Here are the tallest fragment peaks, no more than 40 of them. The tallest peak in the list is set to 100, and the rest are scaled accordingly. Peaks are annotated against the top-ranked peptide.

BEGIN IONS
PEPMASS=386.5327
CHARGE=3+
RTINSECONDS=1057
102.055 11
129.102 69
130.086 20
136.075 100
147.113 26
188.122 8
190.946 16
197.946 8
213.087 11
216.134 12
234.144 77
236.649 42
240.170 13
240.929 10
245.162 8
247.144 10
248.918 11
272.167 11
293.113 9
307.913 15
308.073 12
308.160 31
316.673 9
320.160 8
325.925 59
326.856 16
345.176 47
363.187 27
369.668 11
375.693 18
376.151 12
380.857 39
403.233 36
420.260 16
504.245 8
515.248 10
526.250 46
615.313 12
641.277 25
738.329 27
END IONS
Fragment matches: imm E = 102.055, b2++ = 129.102, y1-NH3+ = 130.086, imm Y = 136.075, y1+ = 147.113, PD internal = 213.087, y2-H2O+ = 216.134, y2+ = 234.144, b2-NH3+ = 240.170, YE internal = 293.113, b5-NH3++ = 308.160, b5++ = 316.673, y3-H2O+ = 345.176, y3+ = 363.187, y6++ = 369.668, YPD internal = 376.151, p-NH3+++ = 380.857, b3-NH3+ = 403.233, b3+ = 420.260, KYPD internal = 504.245, y8++ = 515.248, y4+ = 526.250, b5-NH3+ = 615.313, y5+ = 641.277, y6+ = 738.329
Top candidate: KKYPDYESK
Confidence: secure, 99%
Elemental formula: C53H80N12O17
Theoretical neutral mass: 1156.5764 Da
Matched intensity: 74%
Organism: Homo sapiens
Measured neutral mass: 1156.576 Da

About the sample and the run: The sample under study is from Homo sapiens. MS2 fragmentation method: HCD.